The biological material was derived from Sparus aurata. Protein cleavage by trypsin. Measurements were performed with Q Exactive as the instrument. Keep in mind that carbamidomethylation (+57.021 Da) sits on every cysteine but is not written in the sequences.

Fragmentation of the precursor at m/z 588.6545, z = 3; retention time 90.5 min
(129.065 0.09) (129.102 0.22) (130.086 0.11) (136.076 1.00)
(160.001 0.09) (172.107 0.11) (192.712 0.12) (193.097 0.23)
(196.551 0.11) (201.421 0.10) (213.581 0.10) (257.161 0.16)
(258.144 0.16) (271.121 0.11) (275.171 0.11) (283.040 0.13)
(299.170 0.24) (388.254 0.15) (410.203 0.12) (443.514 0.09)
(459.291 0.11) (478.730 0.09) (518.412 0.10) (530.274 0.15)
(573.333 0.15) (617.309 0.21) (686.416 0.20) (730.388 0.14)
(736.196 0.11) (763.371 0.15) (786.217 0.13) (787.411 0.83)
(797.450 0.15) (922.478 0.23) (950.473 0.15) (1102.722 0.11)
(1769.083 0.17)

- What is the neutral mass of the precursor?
  Neutral mass: 1762.942 Da; formula: (m/z − 1.00728) × 3.

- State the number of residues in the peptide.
  Its length is 15 residues.

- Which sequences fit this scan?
  MRIESLGYQLNALQK (confidence 0.99)

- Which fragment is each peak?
  129.102 y1-18, 130.086 y1-17, 136.076 imm. Y, 257.161 y2-18, 258.144 y2-17, 271.121 b2-17, 275.171 y2, 299.170 int. LNA, 388.254 y3, 459.291 y4, 530.274 b4, 573.333 y5, 617.309 b5, 686.416 y6, 730.388 b6, 787.411 b7, 797.450 y7-17, 922.478 a8, 950.473 b8

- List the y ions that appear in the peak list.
  y2, y3, y4, y5 and y6.

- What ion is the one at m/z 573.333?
  Peak m/z 573.333 -> y5: the last 5 residues (NALQK), charge 1+.

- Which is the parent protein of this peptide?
  Lamin B2 (LMNB2, A0A671Y1Y3), residues 323 to 337.